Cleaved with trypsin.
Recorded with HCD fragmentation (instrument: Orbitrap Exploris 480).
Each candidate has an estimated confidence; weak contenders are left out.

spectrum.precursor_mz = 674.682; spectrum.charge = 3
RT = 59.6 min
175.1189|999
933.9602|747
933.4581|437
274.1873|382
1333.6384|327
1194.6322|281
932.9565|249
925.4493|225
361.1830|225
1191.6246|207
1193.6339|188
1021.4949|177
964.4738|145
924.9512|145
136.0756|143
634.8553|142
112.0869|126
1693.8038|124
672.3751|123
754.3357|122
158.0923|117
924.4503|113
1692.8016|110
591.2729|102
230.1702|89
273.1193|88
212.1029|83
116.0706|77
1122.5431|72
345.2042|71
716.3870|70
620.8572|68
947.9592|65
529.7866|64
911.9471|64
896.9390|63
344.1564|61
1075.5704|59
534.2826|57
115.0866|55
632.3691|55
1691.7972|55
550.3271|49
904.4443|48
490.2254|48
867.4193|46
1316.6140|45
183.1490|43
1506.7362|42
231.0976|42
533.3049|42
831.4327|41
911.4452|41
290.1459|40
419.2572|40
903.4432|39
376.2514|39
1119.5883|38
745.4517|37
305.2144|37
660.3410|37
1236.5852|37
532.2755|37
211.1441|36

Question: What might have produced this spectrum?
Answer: [TMTpro]-GGNRPNTGPLYTEADR
ID confidence: confident, 99%
Alternatives: -

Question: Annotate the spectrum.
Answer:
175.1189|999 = y1
933.9602|747 = ?
933.4581|437 = ?
274.1873|382 = ?
1333.6384|327 = y12
1194.6322|281 = ?
932.9565|249 = ?
925.4493|225 = ?
361.1830|225 = y3
1191.6246|207 = ?
1193.6339|188 = ?
1021.4949|177 = y9
964.4738|145 = y8
924.9512|145 = ?
136.0756|143 = immonium Y
634.8553|142 = b10++
112.0869|126 = immonium R-NH3
1693.8038|124 = ?
672.3751|123 = b4-NH3
754.3357|122 = y6
158.0923|117 = y1-NH3
924.4503|113 = ?
1692.8016|110 = ?
591.2729|102 = y5
230.1702|89 = ?
273.1193|88 = y2-NH3
212.1029|83 = int. PN
116.0706|77 = ?
1122.5431|72 = y10
345.2042|71 = b4++
716.3870|70 = b11++
620.8572|68 = ?
947.9592|65 = ?
529.7866|64 = b8++
911.9471|64 = ?
896.9390|63 = ?
344.1564|61 = y3-NH3
1075.5704|59 = ?
534.2826|57 = ?
115.0866|55 = ?
632.3691|55 = ?
1691.7972|55 = ?
550.3271|49 = ?
904.4443|48 = ?
490.2254|48 = y4
867.4193|46 = y7
1316.6140|45 = y12-NH3
183.1490|43 = int. PL-CO
1506.7362|42 = ?
231.0976|42 = int. TE
533.3049|42 = b3
831.4327|41 = b13++
911.4452|41 = ?
290.1459|40 = y2
419.2572|40 = b2
903.4432|39 = ?
376.2514|39 = ?
1119.5883|38 = ?
745.4517|37 = ?
305.2144|37 = cleaved tag
660.3410|37 = ?
1236.5852|37 = y11
532.2755|37 = ?
211.1441|36 = int. PL

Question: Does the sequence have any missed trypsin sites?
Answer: Zero.

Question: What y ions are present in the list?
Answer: y1, y2, y3, y4, y5, y6, y7, y8, y9, y10, y11 and y12.

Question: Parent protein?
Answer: Pleckstrin homology domain-containing family A member 5 (PLEKHA5, Q9HAU0), residues 388 to 403.

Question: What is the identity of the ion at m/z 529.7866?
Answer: m/z 529.7866 is assigned as b8++, that is, the first 8 residues (GGNRPNTG), charge 2+.